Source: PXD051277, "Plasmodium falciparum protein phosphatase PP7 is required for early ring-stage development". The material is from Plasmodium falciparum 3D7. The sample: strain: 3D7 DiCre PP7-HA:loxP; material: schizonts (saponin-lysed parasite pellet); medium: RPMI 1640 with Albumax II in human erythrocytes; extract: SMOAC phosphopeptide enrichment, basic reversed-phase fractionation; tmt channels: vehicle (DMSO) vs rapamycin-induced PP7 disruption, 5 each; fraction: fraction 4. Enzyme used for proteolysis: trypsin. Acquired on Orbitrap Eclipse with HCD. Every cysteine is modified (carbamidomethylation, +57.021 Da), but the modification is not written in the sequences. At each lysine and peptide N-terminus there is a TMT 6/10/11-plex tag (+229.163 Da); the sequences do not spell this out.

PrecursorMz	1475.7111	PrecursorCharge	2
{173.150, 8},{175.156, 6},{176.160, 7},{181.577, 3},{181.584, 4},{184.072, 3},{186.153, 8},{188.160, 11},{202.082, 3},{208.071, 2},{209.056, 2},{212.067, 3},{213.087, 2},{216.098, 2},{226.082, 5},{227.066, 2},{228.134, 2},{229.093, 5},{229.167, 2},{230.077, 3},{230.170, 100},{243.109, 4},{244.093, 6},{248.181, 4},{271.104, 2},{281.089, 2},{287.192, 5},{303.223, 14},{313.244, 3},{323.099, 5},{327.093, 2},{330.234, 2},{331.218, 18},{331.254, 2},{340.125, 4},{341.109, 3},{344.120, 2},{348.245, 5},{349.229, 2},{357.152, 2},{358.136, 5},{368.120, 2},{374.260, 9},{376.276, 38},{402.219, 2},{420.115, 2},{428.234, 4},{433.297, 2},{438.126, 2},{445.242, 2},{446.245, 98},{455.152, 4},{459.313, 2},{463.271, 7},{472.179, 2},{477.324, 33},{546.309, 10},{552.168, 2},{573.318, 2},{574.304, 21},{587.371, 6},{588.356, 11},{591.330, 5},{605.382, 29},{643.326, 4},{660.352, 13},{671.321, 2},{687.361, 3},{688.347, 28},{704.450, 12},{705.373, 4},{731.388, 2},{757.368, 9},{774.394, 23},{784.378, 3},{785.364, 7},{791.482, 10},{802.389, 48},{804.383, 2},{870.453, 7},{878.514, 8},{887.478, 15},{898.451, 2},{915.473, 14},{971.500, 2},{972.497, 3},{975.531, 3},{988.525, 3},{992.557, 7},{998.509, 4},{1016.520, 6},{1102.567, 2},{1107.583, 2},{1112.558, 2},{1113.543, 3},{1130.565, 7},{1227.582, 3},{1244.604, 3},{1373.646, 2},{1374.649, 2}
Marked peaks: 230.170 = whole tag, 446.245 = b2+, 802.389 = b5+, 376.276 = y1+, 477.324 = y2+, 605.382 = y3+, 688.347 = b4+, 774.394 = a5+, 574.304 = b3+, 331.218 = b1+, 887.478 = a6+, 915.473 = b6+, 303.223 = a1+, 660.352 = a4+, 704.450 = y4+, 588.356 = y3-NH3+, 546.309 = a3+, 791.482 = y5+, 878.514 = y6+, 992.557 = y7+, 1130.565 = b8+, 785.364 = b5-NH3+, 1016.520 = b7+, 587.371 = y3-H2O+, 244.093 = DQ internal, 358.136 = DQN internal, 229.093 = NN internal, 998.509 = b7-H2O+, 243.109 = QN internal, 428.234 = b2-H2O+, 1244.604 = b9+, 988.525 = a7+, 975.531 = y7-NH3+, 202.082 = NS internal, 230.077 = ND internal, 1113.543 = b8-NH3+, 1227.582 = b9-NH3+, 784.378 = b5-H2O+, 184.072 = NS-H2O internal, 459.313 = y2-H2O+, 1107.583 = y8+, 472.179 = DQNN internal, 216.098 = TN internal, 671.321 = b4-NH3+, 357.152 = QNN internal, 1102.567 = a8+, 1374.649 = b10+ M+1, 1112.558 = b8-H2O+, 1373.646 = b10+, 344.120 = NND internal, 898.451 = b6-NH3+, 228.134 = NL internal
Ranked matches:
* TDQNNLTNNENQNNDNSSVQTK (near certain)
Monoisotopic mass: 2949.4066 Da
Precursor mass error: +0.4 ppm
Bonds covered: 18 of 21
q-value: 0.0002
Organism: Plasmodium falciparum